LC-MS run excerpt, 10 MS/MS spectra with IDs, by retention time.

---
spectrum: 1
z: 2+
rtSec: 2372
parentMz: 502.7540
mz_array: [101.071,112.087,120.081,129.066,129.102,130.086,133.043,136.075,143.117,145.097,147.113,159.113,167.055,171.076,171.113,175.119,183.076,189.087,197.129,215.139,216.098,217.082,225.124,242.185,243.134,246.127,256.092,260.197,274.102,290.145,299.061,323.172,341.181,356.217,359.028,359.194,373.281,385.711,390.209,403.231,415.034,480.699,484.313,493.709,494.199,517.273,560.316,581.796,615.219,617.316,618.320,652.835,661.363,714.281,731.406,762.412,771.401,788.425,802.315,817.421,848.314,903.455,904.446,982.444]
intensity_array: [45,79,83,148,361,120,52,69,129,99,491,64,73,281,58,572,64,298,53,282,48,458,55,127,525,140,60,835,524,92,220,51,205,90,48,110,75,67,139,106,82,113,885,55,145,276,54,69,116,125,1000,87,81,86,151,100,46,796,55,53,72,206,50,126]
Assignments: 175.119 y1, 290.145 y2, 403.231 y3, 517.273 y4, 618.320 y5, 731.406 y6, 788.425 y7, 903.455 y8, 217.082 b2, 274.102 b3, 771.401 y7-NH3, 385.711 y7-H2O 2+, 256.092 b3-H2O, 189.087 a2, 112.087 immonium R-NH3
Peptide call: TDGLTNLDR [firm]
Modifications: none
Chemical formula: C40H69N13O17
Theoretical neutral mass: 1003.4934 Da
Bond coverage: 8 of 8
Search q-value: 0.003

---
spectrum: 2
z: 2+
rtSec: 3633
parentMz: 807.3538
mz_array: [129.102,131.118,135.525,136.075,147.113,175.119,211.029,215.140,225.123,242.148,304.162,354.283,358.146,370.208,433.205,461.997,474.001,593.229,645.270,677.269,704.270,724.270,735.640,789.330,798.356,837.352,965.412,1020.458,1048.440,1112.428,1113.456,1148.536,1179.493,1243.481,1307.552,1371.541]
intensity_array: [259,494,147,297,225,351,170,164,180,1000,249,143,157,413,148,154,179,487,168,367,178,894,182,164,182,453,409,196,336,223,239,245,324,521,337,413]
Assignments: 175.119 y1, 304.162 y2, 433.205 y3, 593.229 y4, 724.270 y5, 837.352 y6, 965.412 y7, 1243.481 y9, 1371.541 y10, 242.148 b2, 370.208 b3, 1020.458 b8, 1048.440 y8-CH4SO, 1179.493 y9-CH4SO, 1307.552 y10-CH4SO, 677.269 y10-H2O 2+, 225.123 b2-NH3
Peptide call: LQQMM[+15.9949]QIMC[+57.0215]EER isolated at M+1 [firm]
Modifications: oxidation on M5 and carbamidomethylation on C9
Chemical formula: C63H109N19O22S4
Theoretical neutral mass: 1611.6877 Da
Bond coverage: 9 of 11

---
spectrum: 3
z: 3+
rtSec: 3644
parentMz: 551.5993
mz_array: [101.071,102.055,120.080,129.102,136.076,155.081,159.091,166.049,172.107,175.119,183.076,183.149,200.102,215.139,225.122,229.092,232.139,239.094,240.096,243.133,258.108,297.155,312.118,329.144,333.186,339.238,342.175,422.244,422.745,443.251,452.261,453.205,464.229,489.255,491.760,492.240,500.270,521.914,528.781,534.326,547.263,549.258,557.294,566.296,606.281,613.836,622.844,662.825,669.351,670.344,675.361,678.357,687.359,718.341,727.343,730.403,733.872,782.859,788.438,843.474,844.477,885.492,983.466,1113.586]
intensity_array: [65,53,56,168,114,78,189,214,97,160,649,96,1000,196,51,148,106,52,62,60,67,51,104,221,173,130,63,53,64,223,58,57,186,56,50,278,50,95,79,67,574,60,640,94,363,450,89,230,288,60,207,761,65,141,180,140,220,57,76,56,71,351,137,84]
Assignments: 175.119 y1, 232.139 y2, 333.186 y3, 464.229 y4, 983.466 y8, 492.240 y8 2+, 549.258 y9 2+, 606.281 y11 2+, 662.825 y12 2+, 727.343 y13 2+, 200.102 b2, 329.144 b3, 547.263 y5-H3PO4, 675.361 y6-H3PO4, 788.438 y7-H3PO4, 885.492 y8-H3PO4, 443.251 y8-H3PO4 2+, 500.270 y9-H3PO4 2+, 528.781 y10-H3PO4 2+, 1113.586 y11-H3PO4, 557.294 y11-H3PO4 2+, 613.836 y12-H3PO4 2+, 678.357 y13-H3PO4 2+, 718.341 y13-H2O 2+, 782.859 y14-NH3 2+, 183.076 b2-NH3, 312.118 b3-NH3, 172.107 a2, 215.139 internal EL-CO, 225.122 internal EL-H2O, 229.092 internal GGN, 240.096 internal QE-H2O, 243.133 internal EL, 258.108 internal QE, 339.238 internal PLK, 342.175 internal LGGN, 101.071 immonium Q, 102.055 immonium E
Peptide call: AQELGGNPLKT[+79.9663]MTGR [firm]
Modifications: phosphorylation on T11
Chemical formula: C65H114N21O25PS
Theoretical neutral mass: 1651.7753 Da
Bond coverage: 9 of 14
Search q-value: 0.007

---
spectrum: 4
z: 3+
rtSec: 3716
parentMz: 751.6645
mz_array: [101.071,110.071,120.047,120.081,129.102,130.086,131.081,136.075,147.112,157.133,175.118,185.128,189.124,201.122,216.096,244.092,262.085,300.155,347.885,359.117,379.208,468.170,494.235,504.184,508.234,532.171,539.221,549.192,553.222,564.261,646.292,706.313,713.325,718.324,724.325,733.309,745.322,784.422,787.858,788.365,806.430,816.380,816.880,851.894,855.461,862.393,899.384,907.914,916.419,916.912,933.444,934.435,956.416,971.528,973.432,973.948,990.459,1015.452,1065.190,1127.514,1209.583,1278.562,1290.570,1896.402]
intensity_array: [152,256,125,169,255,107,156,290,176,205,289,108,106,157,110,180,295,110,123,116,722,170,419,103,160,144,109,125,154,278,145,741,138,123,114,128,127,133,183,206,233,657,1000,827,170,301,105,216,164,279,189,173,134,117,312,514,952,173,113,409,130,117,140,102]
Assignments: 175.118 y1, 379.208 y3, 494.235 y4, 706.313 y6, 862.393 y8, 933.444 y9, 990.459 y10, 1127.514 y11, 564.261 y11 2+, 1290.570 y12, 787.858 y15 2+, 816.380 y16 2+, 851.894 y17 2+, 916.419 y18 2+, 973.432 y19 2+, 549.192 b5, 788.365 y7-NH3, 907.914 y18-NH3 2+, 532.171 b5-NH3, 131.081 a2, 745.322 p-NH3 3+, 216.096 internal NE-CO, 244.092 internal NE, 262.085 internal M[+15.9949]N, 110.071 immonium H, 120.081 immonium F, 136.075 immonium Y, 816.880 y16 2+ iso1
Peptide call: GTM[+15.9949]NEAGGNLYHGAGVPDDGFR isolated at M+2 [good]
Modifications: oxidation on M3
Chemical formula: C94H139N29O34S
Theoretical neutral mass: 2249.9760 Da
Bond coverage: 14 of 21
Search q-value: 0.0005

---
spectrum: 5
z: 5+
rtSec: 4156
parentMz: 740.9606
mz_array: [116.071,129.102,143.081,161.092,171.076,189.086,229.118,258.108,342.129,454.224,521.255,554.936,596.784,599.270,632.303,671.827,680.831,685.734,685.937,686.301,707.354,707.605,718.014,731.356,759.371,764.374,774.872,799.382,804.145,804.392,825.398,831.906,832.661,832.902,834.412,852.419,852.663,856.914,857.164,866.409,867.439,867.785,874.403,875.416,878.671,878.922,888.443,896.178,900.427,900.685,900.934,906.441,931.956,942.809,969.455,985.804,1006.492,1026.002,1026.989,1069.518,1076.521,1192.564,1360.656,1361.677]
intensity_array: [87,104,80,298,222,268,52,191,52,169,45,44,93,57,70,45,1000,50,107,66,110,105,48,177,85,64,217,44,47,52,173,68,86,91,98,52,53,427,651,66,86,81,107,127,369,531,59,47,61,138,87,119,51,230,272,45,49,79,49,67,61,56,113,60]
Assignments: 161.092 y3 2+, 521.255 y5, 764.374 y7, 1006.492 y9, 1192.564 y11, 596.784 y11 2+, 632.303 y12 2+, 1360.656 y13, 680.831 y13 2+, 454.224 y13 3+, 731.356 y14 2+, 774.872 y15 2+, 825.398 y16 2+, 834.412 y23 3+, 867.439 y24 3+, 942.809 y26 3+, 685.734 y31 5+, 189.086 b2, 969.455 b17 2+, 1026.002 b18 2+, 1076.521 b19 2+, 718.014 b19 3+, 129.102 y1-H2O, 671.827 y13-H2O 2+, 171.076 b2-H2O, 258.108 b3-H2O, 229.118 internal EV, 342.129 internal PDE, 599.270 internal PDEKE, 685.937 y31 5+ iso1
Peptide call: TSSPDEKEPEVIRPQEDITSTPAGEEIKDEASSK isolated at M+1 [good]
Modifications: none
Chemical formula: C154H251N41O64
Theoretical neutral mass: 3698.7647 Da
Bond coverage: 16 of 33
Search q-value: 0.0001

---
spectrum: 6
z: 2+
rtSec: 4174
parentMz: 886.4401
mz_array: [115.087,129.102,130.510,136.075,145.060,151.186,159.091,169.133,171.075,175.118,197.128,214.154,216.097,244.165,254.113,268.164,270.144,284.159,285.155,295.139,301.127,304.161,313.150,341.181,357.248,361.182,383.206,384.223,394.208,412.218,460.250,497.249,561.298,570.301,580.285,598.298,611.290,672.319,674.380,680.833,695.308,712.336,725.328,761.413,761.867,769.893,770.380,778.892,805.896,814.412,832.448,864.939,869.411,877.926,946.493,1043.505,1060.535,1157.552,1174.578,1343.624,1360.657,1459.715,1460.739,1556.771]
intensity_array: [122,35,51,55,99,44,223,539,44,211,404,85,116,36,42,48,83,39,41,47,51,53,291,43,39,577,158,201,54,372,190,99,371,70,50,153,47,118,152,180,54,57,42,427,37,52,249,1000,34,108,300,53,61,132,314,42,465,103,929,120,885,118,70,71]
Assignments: 175.118 y1, 304.161 y2, 361.182 y3, 460.250 y4, 561.298 y5, 674.380 y6, 761.413 y7, 832.448 y8, 946.493 y9, 1060.535 y10, 1174.578 y11, 1360.657 y12, 680.833 y12 2+, 1459.715 y13, 1556.771 y14, 778.892 y14 2+, 814.412 y15 2+, 145.060 b2, 216.097 b3, 313.150 b4, 412.218 b5, 598.298 b6, 712.336 b7, 1043.505 y10-NH3, 1157.552 y11-NH3, 1343.624 y12-NH3, 672.319 y12-NH3 2+, 769.893 y14-H2O 2+, 770.380 y14-NH3 2+, 805.896 y15-NH3 2+, 295.139 b4-H2O, 394.208 b5-H2O, 580.285 b6-H2O, 695.308 b7-NH3, 285.155 a4, 384.223 a5, 570.301 a6, 877.926 p-NH3 2+, 169.133 internal PV-CO, 197.128 internal PV, 268.164 internal APV, 301.127 internal WN, 383.206 internal PVW, 497.249 internal PVWN, 611.290 internal PVWNN, 159.091 immonium W
Peptide call: SGAPVWNNNASLTVGER [firm]
Modifications: none
Chemical formula: C75H118N24O26
Theoretical neutral mass: 1770.8649 Da
Bond coverage: 15 of 16
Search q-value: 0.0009

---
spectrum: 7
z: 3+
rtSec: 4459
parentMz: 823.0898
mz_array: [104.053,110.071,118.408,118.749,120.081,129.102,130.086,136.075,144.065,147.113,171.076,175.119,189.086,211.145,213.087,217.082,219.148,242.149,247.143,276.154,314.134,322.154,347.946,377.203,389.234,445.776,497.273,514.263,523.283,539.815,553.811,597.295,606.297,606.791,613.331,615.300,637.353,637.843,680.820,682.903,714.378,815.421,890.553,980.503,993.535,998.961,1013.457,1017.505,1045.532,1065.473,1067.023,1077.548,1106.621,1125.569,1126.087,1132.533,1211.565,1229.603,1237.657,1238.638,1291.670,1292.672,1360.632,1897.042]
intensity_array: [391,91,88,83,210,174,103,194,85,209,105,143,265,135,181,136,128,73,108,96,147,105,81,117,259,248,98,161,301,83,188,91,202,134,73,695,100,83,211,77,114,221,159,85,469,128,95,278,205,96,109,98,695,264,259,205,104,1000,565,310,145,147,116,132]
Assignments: 147.113 y1, 276.154 y2, 377.203 y3, 514.263 y4, 613.331 y5, 714.378 y6, 815.421 y7, 1017.505 y9, 1132.533 y10, 1229.603 y11, 615.300 y11 2+, 1360.632 y12, 680.820 y12 2+, 217.082 b2, 314.134 b3, 993.535 b9, 497.273 b9 2+, 1106.621 b10, 553.811 b10 2+, 1237.657 b11, 1045.532 b19 2+, 129.102 y1-H2O, 130.086 y1-NH3, 606.297 y11-H2O 2+, 606.791 y11-NH3 2+, 189.086 a2, 211.145 internal PL, 213.087 internal PD, 104.053 immonium M, 110.071 immonium H
Peptide call: DTPLARPEIIMPDTTTTVHTEK isolated at M+1 [firm]
Modifications: none
Chemical formula: C106H176N28O37S
Theoretical neutral mass: 2465.2472 Da
Bond coverage: 14 of 21
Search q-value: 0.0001

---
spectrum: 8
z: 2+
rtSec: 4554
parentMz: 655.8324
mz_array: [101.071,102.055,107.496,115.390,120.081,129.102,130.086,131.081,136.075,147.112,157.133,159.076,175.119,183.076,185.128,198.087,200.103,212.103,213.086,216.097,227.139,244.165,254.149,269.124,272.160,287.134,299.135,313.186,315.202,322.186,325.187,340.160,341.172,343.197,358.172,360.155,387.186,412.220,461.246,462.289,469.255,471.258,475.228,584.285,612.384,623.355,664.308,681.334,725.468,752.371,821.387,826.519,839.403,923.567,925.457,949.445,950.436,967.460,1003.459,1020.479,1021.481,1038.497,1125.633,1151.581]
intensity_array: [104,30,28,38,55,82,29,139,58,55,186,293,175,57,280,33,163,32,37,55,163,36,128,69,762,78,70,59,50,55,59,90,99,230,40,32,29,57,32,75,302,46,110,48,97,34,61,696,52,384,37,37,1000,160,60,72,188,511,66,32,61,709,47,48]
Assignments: 175.119 y1, 322.186 y2, 469.255 y3, 584.285 y4, 681.334 y5, 752.371 y6, 839.403 y7, 967.460 y8, 1038.497 y9, 1151.581 y10, 159.076 b2, 272.160 b3, 343.197 b4, 471.258 b5, 664.308 y5-NH3, 821.387 y7-H2O, 949.445 y8-H2O, 950.436 y8-NH3, 475.228 y8-H2O 2+, 1020.479 y9-H2O, 1021.481 y9-NH3, 254.149 b3-H2O, 325.187 b4-H2O, 131.081 a2, 244.165 a3, 315.202 a4, 157.133 internal AI-CO, 185.128 internal AI, 198.087 internal QS-H2O, 200.103 internal AQ, 213.086 internal PD, 216.097 internal QS, 269.124 internal AQS-H2O, 287.134 internal AQS, 313.186 internal IAQ, 358.172 internal AQSA, 360.155 internal PDF, 101.071 immonium Q, 120.081 immonium F
Peptide call: SAIAQSAPDFFR isolated at M+1 [firm]
Modifications: none
Chemical formula: C59H88N16O18
Theoretical neutral mass: 1308.6463 Da
Bond coverage: 10 of 11
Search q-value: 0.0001

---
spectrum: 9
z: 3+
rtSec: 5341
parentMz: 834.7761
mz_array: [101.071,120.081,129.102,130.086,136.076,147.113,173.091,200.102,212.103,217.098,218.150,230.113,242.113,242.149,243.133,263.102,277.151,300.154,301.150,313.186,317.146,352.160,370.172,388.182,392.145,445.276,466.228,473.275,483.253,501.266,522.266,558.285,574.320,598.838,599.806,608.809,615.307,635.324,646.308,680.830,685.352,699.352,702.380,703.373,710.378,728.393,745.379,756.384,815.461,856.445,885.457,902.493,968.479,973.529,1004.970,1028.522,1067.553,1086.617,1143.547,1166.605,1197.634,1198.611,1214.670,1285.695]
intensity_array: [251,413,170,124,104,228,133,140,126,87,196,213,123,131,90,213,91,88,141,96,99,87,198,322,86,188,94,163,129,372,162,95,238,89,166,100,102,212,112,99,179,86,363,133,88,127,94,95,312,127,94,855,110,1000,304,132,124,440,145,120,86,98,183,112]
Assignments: 147.113 y1, 218.150 y2, 445.276 y4, 574.320 y5, 702.380 y6, 815.461 y7, 902.493 y8, 973.529 y9, 1086.617 y10, 1214.670 y11, 1285.695 y12, 388.182 b4, 501.266 b5, 558.285 b6, 615.307 b7, 728.393 b8, 856.445 b9, 129.102 y1-H2O, 130.086 y1-NH3, 685.352 y6-NH3, 885.457 y8-NH3, 1197.634 y11-NH3, 598.838 y11-H2O 2+, 242.113 b3-H2O, 370.172 b4-H2O, 483.253 b5-H2O, 710.378 b8-H2O, 1198.611 b13-H2O, 173.091 internal TA, 200.102 internal AQ, 212.103 internal TQ-H2O, 230.113 internal TQ, 242.149 internal QI, 301.150 internal TAQ, 313.186 internal AQL, 317.146 internal STQ, 101.071 immonium Q
Peptide call: ASTQIGGLQSTATAQLASLQENLAK isolated at M+1 [firm]
Modifications: none
Chemical formula: C105H181N31O39
Theoretical neutral mass: 2500.3133 Da
Bond coverage: 17 of 24
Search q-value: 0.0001

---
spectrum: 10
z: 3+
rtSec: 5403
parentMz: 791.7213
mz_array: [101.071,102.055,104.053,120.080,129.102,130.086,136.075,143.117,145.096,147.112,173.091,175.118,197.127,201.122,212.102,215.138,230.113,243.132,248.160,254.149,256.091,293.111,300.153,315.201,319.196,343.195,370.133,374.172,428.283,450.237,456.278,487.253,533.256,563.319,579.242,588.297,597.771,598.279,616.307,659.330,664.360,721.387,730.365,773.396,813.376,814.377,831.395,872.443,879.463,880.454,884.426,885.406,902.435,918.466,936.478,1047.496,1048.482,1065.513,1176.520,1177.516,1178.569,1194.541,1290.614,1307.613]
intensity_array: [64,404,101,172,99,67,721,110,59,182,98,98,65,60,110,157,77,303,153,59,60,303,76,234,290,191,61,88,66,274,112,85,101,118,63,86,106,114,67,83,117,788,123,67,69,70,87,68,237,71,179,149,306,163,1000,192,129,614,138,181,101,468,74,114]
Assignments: 147.112 y1, 248.160 y2, 319.196 y3, 450.237 y4, 563.319 y5, 664.360 y6, 721.387 y7, 879.463 y9, 936.478 y10, 533.256 y11 2+, 173.091 b2, 230.113 b3, 343.195 b4, 456.278 b5, 616.307 b6, 831.395 b8, 902.435 b9, 1065.513 b10, 1194.541 b11, 1307.613 b12, 129.102 y1-H2O, 130.086 y1-NH3, 918.466 y10-H2O, 813.376 y16-NH3 2+, 212.102 b3-H2O, 814.377 b8-NH3, 884.426 b9-H2O, 885.406 b9-NH3, 1047.496 b10-H2O, 1048.482 b10-NH3, 1176.520 b11-H2O, 1177.516 b11-NH3, 1290.614 b12-NH3, 145.096 a2, 315.201 a4, 428.283 a5, 197.127 internal TL-H2O, 215.138 internal TL, 243.132 internal EL, 293.111 internal YE, 300.153 internal LEG, 102.055 immonium E, 104.053 immonium M, 136.075 immonium Y
Peptide call: ATGILC[+57.0215]NTAYELEGSAGTLMATK isolated at M+1 [firm]
Modifications: carbamidomethylation on C6
Chemical formula: C100H166N26O36S2
Theoretical neutral mass: 2371.1399 Da
Bond coverage: 19 of 22
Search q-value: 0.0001

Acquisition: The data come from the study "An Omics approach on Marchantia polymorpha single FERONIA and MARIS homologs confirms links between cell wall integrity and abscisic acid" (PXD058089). The sample derives from Marchantia polymorpha. Experimental condition: run type: fraction series; material: thallus with rhizoids; pooled conditions: Tak-1, Tak-2, Mpfer-1, Mpmri-1; extract: strong cation exchange fractionation; fraction: SCX fraction 6. The digest was prepared with trypsin. Acquired on Q Exactive Plus with HCD.